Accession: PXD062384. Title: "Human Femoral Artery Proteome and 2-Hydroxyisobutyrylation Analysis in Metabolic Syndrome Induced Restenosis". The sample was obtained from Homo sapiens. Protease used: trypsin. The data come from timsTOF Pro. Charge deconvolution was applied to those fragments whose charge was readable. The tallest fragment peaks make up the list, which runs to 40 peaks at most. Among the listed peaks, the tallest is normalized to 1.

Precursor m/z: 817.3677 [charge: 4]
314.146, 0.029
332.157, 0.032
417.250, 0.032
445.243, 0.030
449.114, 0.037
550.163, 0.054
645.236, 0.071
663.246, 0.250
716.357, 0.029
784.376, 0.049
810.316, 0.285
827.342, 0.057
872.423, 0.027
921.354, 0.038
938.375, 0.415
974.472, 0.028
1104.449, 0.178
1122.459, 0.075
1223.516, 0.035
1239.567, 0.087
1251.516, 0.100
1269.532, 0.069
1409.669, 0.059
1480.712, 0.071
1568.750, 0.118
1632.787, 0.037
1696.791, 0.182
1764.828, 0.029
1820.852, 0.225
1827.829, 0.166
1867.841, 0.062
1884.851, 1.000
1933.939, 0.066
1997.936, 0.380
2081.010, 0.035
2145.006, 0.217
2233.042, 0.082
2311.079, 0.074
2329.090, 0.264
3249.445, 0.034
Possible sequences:
1) C(cys)PETLFQPSFIGMESAGIHETTYNSIM(ox)K | 0.85
Modifications: cysteinylation on C1 and oxidation on M27 | Error: -0.7 ppm | Share of listed intensity explained: 91% | Bond coverage: 15 of 27 | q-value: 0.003 | Order not shown by the fragments: C1-E3, P8-S9, G17-I18, H19-T21, T22-K28
Peaks accounted for:
445.243  internal PSFI
449.114  b3
550.163  b4
645.236  b5-H2O
663.246  b5
716.357  internal PETLFQ
784.376  y14 2+
810.316  b6
872.423  y7
921.354  b7-NH3
938.375  b7
1104.449  b9-H2O
1122.459  b9
1239.567  y10
1251.516  b10-H2O
1269.532  b10
1409.669  y12
1480.712  y13
1632.787  y15-CH4SO
1696.791  y15
1820.852  y17-CH4SO
1827.829  y16
1867.841  y17-NH3
1884.851  y17
1933.939  y18-CH4SO
1997.936  y18
2081.010  y19-CH4SO
2145.006  y19
2311.079  y21-H2O
2329.090  y21